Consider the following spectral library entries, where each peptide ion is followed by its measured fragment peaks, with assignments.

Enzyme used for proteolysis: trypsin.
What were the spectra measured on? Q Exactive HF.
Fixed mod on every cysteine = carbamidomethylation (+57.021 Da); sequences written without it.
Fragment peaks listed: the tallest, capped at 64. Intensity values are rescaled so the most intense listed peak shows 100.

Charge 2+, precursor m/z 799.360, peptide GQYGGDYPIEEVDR
129.066 17
136.076 99 Imm-Y
141.066 12
152.034 18
158.092 9 a2
169.061 52 b2-NH3
172.071 7
175.119 65 y1
183.149 12 int PI-CO
186.087 79 b2
187.071 8
193.097 6 int YG-CO
211.143 7 int PI
221.092 13 int YG
223.108 9
229.155 15
230.077 9 int GGD
233.092 8
237.121 8
240.134 9
244.093 10
247.108 7
251.102 6
258.146 8
273.118 8 y2-NH3
278.113 8 int YGG
283.103 9
290.145 8 y2
301.114 6
304.128 12
340.188 7 int PIE
349.151 8 b3
354.178 6
361.149 8
365.144 7
389.214 17 y3
393.140 25 int YGGD
424.148 6
440.214 8
441.171 12
460.287 7
469.229 12 int PIEE
515.187 7
518.255 23 y4
526.259 10
528.208 6
543.182 6
544.270 8
554.256 11
561.335 10
647.300 17 y5
755.414 27
760.383 11 y6
840.409 6 y7-NH3
857.435 100 y7
870.445 14
1020.497 51 y8
1033.502 9
1134.555 21
1135.541 14
1192.545 15 y10
1249.570 39 y11
1290.645 16
1412.630 18 y12
P(correct): 99%

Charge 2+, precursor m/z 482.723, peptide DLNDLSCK
120.081 10
129.102 18 y1-H2O
130.086 14 y1-NH3
131.787 6
136.062 7
136.076 23
141.102 14
147.113 21 y1
156.102 7
158.092 7
175.120 19
181.061 5
183.113 9
187.108 7
199.806 5
201.123 100 a2
215.103 7
218.659 6
226.118 7
227.116 6
229.120 10 b2
230.077 7 int ND
243.134 5
244.091 7
248.069 5 int SC
262.145 15
274.185 5
307.143 21 y2
343.165 7 b3
359.164 7
375.238 6
394.172 24 y3
425.203 10 y7++
425.264 9
474.306 8
507.257 15 y4
557.350 6
622.282 7 y5
736.329 15 y6
801.419 9
P(correct): 99%

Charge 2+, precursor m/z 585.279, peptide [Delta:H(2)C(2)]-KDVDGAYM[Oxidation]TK
120.081 13
122.875 12
127.123 16 a1
129.102 50 y1-H2O
130.086 23 y1-NH3
136.063 22
136.076 100 Imm-Y
147.113 34 y1
155.118 37 b1
218.661 16
230.149 21 y2-H2O
247.108 31
248.160 33 y2
265.117 16
270.144 19 b2
302.795 12
322.046 12
331.197 16 y3-CH4SO
484.238 12 b4
493.220 11
510.266 12
524.231 11 b5-NH3
595.273 17 b6-NH3
612.296 24 b6
622.319 14 y6-CH4SO
730.422 12
866.972 13
P(correct): 85%

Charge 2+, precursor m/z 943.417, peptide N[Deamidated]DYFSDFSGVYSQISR
120.081 24 Imm-F
136.076 100 Imm-Y
158.044 4
158.092 3 y1-NH3
175.119 11 y1
185.055 7
203.066 5 a2
207.112 2 int FS-CO
216.097 4 int SQ
217.097 2 int FS-H2O
231.061 23 b2
235.107 6 int FS
245.124 3 y2-NH3
251.102 5 int YS
262.150 12 y2
263.103 2 int DF
279.096 3 int DY
283.144 17 int YF-CO
300.082 2
311.138 7 int YF
318.093 2
332.123 6 int FSD-H2O
333.107 5
348.119 6
349.102 7
350.135 8 int FSD
358.209 3 y3-NH3
361.150 2 int YSQ-H2O
366.129 10 a3
375.234 7 y3
378.129 5
379.160 3 int YSQ
393.139 2
394.124 19 b3
398.167 2
420.139 2
463.145 3
468.177 2
495.186 6
496.173 3
503.292 5 y4
513.197 11 a4
541.193 4 b4
573.301 2 y5-NH3
590.325 16 y5
610.212 3 b5-H2O
628.224 2 b5
725.242 2 b6-H2O
735.371 3 y6-H2O
736.367 3 y6-NH3
743.256 2 b6
753.388 30 y6
852.456 7 y7
909.477 31 y8
978.505 2 y9-H2O
979.490 2 y9-NH3
996.509 41 y9
1125.561 2 y10-H2O
1143.578 29 y10
1258.604 15 y11
1327.626 4 y12-H2O
1345.638 34 y12
1474.695 2 y13-H2O
1492.708 10 y13
P(correct): 98%

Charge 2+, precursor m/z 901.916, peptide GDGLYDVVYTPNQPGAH
120.081 5
129.102 5
136.065 4
136.076 29 Imm-Y
143.118 4
147.114 5
152.056 8
156.077 32 y1
173.056 7 b2
185.057 5
187.105 4
212.104 8 int PN
215.102 4 int DV
227.114 7 y2
229.130 9
230.077 16 b3
251.102 4 int YD-CO
279.097 11 int YD
284.130 6
286.139 4 int DGL
297.154 19
315.166 22 a4
315.204 9
336.118 6
340.161 25 int PNQ
343.160 11 b4
348.121 4
363.176 6 y4-H2O
369.217 5
378.168 5 int YDV
381.188 100 y4
397.212 5
399.150 6
412.181 6
441.215 5
461.196 8
478.230 4
491.235 11
492.219 15 y5-NH3
509.243 5 y5
565.275 6 int PNQPGA
720.340 36 y7
821.390 13 y8
880.379 6
984.450 10 y9
1038.366 4
P(correct): 99%